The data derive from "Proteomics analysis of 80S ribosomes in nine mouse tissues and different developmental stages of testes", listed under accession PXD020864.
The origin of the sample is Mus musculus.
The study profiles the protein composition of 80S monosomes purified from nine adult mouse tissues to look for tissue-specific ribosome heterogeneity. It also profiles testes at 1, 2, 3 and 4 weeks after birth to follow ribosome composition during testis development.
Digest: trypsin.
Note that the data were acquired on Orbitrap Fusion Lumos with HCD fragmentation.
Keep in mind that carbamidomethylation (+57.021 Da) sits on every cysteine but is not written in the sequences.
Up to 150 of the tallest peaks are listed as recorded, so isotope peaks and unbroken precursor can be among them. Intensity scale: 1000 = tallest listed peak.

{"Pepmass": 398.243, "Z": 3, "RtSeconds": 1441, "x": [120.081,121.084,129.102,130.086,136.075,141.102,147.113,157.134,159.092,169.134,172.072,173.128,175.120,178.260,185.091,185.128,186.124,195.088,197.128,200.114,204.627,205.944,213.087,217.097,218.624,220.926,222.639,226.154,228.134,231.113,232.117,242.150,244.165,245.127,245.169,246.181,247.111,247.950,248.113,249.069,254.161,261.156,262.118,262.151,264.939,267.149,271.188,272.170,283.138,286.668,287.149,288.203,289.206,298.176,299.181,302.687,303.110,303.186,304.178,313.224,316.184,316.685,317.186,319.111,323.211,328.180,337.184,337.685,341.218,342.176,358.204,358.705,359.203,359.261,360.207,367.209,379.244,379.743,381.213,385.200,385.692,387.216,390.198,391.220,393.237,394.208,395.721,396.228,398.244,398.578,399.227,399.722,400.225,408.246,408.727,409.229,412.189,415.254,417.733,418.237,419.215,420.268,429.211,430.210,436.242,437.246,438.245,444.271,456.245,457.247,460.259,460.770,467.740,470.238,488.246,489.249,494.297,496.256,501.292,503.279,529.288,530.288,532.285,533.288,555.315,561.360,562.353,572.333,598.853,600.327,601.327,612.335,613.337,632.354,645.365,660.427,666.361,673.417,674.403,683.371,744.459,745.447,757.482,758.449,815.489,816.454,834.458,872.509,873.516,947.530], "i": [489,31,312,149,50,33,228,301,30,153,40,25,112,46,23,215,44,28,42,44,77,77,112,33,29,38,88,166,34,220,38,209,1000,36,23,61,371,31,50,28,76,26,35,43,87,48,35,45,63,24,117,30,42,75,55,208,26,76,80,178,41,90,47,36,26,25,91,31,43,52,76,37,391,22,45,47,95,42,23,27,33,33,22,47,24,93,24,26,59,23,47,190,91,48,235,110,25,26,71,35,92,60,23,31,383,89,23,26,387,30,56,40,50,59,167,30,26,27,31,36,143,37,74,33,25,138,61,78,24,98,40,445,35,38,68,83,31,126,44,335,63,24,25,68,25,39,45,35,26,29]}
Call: [+43.0058]-RVHPVTTLVK (moderate, 70%) / anything else (very weak, 30%)
Neutral mass: 1191.707 Da
Peak assignments:
* 147.113 = y1
* 246.181 = y2
* 359.261 = y3
* 561.360 = y5
* 660.427 = y6
* 757.482 = y7
* 379.244 = y7++
* 200.114 = b1
* 436.242 = b3
* 218.624 = b3++
* 267.149 = b4++
* 632.354 = b5
* 316.685 = b5++
* 367.209 = b6++
* 834.458 = b7
* 417.733 = b7++
* 947.530 = b8
* 129.102 = y1-H2O
* 130.086 = y1-NH3
* 419.215 = b3-NH3
* 358.204 = b6-H2O++
* 816.454 = b7-H2O
* 408.727 = b7-H2O++
* 271.188 = a2
* 408.246 = a3
* 398.244 = precursor+++
* 317.186 = b5++ isotope
* 358.705 = b6-H2O++ isotope
* 379.743 = y7++ isotope
* 398.578 = precursor+++ isotope
* 409.229 = b7-H2O++ isotope
* 418.237 = b7++ isotope
* 437.246 = b3 isotope